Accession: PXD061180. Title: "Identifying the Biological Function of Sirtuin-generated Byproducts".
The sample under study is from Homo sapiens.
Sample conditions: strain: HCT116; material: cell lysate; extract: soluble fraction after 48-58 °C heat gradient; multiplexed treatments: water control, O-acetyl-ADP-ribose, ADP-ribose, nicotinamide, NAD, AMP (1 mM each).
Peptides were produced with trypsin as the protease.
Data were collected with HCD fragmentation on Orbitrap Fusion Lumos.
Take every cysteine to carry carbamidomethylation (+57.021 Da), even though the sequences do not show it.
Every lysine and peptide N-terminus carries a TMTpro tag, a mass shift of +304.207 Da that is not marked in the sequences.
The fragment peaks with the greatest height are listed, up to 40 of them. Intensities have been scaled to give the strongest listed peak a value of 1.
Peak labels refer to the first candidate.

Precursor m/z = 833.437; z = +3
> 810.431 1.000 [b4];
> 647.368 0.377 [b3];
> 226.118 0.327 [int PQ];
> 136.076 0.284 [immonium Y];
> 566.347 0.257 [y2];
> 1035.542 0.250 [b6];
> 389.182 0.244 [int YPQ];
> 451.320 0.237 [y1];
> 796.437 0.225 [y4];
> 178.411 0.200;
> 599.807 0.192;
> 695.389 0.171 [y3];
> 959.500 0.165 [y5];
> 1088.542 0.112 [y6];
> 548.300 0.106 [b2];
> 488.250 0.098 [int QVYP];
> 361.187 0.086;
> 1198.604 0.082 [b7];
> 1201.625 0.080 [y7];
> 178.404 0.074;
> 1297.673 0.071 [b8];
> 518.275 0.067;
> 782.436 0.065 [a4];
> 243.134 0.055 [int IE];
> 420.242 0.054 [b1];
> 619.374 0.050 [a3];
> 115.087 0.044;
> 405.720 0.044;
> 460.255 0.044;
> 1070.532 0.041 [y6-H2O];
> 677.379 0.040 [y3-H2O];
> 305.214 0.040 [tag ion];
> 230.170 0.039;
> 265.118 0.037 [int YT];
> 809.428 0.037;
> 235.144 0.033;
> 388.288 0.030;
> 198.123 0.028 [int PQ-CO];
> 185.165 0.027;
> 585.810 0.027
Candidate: DQVYPQYVIEYTEDK 0.99
Monoisotopic mass: 2497.2874 Da; Share of listed intensity explained: 83%; Backbone bonds with an ion: 13 of 14; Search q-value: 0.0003; Neutral mass: 2497.289 Da